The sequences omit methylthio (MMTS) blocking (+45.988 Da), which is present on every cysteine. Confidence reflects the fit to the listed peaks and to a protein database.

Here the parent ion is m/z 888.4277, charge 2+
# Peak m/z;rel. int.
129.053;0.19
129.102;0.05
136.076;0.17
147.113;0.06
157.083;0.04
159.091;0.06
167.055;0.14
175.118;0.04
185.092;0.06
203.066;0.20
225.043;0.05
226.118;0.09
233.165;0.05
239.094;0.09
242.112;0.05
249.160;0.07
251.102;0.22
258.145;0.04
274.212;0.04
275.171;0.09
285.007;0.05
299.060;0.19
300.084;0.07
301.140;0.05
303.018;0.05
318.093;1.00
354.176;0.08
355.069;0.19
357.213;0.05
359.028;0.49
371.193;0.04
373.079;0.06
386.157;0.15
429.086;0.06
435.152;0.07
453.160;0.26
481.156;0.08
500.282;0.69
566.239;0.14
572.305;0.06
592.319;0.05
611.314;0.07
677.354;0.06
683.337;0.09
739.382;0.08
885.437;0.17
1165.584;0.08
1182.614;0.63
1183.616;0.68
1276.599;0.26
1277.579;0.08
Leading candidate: SDDYLPSIEQQPQQK [firm, 99%]
Modified residues: none
Chemical formula: C76H118N20O29
Theoretical neutral mass: 1774.8374 Da
Intensity explained: 60%
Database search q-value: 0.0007
Source protein: Chromodomain-helicase-DNA-binding protein 7 (CHD7, Q9P2D1)
Species: Homo sapiens
Observed mass: 1774.841 Da
Order not shown by the fragments: S1-D2, P6-I8, E9-Q11, P12-Q13
Peak assignments:
129.102: y1-H2O+
136.076: imm. Y
147.113: y1+
185.092: internal-PS
203.066: b2+
226.118: internal-QP
258.145: y2-NH3+
275.171: y2+
300.084: b3-H2O+
318.093: b3+
354.176: internal-QQP
371.193: internal-IEQ
453.160: a4+
481.156: b4+
500.282: y4+
611.314: y5-NH3+
683.337: internal-PSIEQQ
885.437: y7+
1165.584: y10-NH3+
1182.614: y10+
1183.616: y10+ 13C

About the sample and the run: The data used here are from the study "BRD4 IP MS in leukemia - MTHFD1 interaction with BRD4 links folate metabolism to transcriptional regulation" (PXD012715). Biological source: Homo sapiens. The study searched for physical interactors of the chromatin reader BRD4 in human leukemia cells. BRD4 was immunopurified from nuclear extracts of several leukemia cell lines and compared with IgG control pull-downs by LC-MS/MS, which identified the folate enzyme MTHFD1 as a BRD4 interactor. Conditions of this sample: material: nuclear extract of leukemia cells; extract: BRD4 immunopurification, on-bead digest. Proteolytic enzyme: trypsin. Mass spectrometer: Q Exactive. Fragmentation method: HCD.